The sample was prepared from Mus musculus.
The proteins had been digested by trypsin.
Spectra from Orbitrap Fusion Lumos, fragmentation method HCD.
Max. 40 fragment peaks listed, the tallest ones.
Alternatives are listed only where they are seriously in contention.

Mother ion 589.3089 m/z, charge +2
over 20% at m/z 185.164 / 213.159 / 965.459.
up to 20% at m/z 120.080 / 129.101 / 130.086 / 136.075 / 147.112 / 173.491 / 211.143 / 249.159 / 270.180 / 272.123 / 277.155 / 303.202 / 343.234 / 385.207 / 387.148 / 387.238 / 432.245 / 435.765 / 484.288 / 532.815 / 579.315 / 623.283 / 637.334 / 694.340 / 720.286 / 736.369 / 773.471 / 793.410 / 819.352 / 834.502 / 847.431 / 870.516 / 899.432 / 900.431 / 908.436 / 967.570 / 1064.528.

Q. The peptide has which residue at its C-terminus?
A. Lysine (K).

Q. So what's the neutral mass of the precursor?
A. Result 1176.603 Da; calc: (m/z − 1.00728) × 2.

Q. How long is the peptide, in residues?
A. Its length is 11 residues.

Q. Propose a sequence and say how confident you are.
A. LVGDVDFEGVK, very strong

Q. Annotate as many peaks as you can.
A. {"y(9)": 965.459, "a(2)": 185.164, "b(2)": 213.159, "y(7)": 793.410, "y(5)": 579.315, "y(6)": 694.340, "y(10)": 1064.528, "y(3)": 303.202, "y(8)": 908.436, "y(1)": 147.112, "y(1)-H2O": 129.101, "y(4)": 432.245, "imm(F)": 120.080, "b(4)": 385.207, "int(VGD)": 272.123, "b(3)": 270.180, "int(GDVD)": 387.148, "y(1)-NH3": 130.086}

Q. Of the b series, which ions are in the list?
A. b2, b3 and b4.